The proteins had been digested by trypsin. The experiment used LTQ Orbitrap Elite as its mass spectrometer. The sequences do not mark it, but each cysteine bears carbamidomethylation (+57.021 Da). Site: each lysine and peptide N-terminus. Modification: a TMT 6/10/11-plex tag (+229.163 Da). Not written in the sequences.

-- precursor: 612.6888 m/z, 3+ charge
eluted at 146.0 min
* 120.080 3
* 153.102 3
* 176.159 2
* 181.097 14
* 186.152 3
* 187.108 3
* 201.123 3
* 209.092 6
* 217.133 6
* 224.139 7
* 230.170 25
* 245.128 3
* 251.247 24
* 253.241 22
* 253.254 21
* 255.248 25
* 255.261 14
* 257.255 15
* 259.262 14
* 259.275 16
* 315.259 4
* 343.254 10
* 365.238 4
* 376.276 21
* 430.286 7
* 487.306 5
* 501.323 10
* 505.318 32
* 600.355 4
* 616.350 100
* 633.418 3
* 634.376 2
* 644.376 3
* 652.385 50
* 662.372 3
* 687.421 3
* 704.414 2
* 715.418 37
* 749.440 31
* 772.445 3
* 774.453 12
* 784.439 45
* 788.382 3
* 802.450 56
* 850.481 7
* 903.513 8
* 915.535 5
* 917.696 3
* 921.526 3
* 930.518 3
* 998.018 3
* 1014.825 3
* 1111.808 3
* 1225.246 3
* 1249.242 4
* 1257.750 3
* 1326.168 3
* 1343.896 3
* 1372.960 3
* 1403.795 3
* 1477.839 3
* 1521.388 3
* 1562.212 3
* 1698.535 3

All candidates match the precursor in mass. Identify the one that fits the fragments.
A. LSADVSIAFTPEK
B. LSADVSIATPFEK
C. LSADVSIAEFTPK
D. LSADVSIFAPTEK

LSADVSIATPFEK, candidate B. For the b and y ions, the match counts are 11 for A, 13 for B, 10 for C and 11 for D.

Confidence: secure, 99%
Annotation:
y1: 376.276
y2: 505.318
y3: 652.385
y4: 749.440
y5: 850.481
y6: 921.526
b1: 343.254
b2: 430.286
b3: 501.323
b4: 616.350
b5: 715.418
b6: 802.450
b7: 915.535
y2-H2O: 487.306
y3-H2O: 634.376
y6-H2O: 903.513
b6-H2O: 784.439
a1: 315.259
a5: 687.421
a6: 774.453
int. VS: 187.108
int. SI: 201.123
int. PF-CO: 217.133
int. PF: 245.128
Imm-F: 120.080
whole tag: 230.170